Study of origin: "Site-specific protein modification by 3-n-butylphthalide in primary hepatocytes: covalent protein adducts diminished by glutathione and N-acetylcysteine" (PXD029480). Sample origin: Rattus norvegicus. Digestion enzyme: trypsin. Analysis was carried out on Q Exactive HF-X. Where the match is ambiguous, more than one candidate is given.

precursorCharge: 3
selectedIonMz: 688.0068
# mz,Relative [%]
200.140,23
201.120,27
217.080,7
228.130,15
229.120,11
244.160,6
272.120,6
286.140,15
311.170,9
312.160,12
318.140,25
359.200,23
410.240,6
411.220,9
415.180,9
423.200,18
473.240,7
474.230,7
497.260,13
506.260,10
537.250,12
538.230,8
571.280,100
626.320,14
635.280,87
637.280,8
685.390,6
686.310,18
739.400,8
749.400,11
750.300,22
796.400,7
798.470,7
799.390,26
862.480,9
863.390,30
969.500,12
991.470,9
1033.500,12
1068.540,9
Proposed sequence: QVTVSELGNTGILDPDTM[Oxidation]R - probable, 90%
Calculated monoisotopic mass: 2061.0048 Da
Mass error: -3.0 ppm
Matched intensity: 74%
Bonds covered: 7 of 18
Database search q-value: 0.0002
Order not fixed by the main ion series: Q1-V2, T3-T10, G11-I12, T17-R19
Peak annotations: y3 = 423.200, y4 = 538.230, y5 = 635.280, y5^2+ = 318.140, y6 = 750.300, y7 = 863.390, y9 = 1033.500, b2 = 228.130, y3-64 = 359.200, y4-64 = 474.230, y5-64 = 571.280, y6-64 = 686.310, y7-64 = 799.390, y9-64 = 969.500, b3-18 = 311.170, b3-17 = 312.160, b4-18 = 410.240, b4-17 = 411.220, b6-18 = 626.320, b7-18 = 739.400, b11-18 = 1068.540, a2 = 200.140, SE internal = 217.080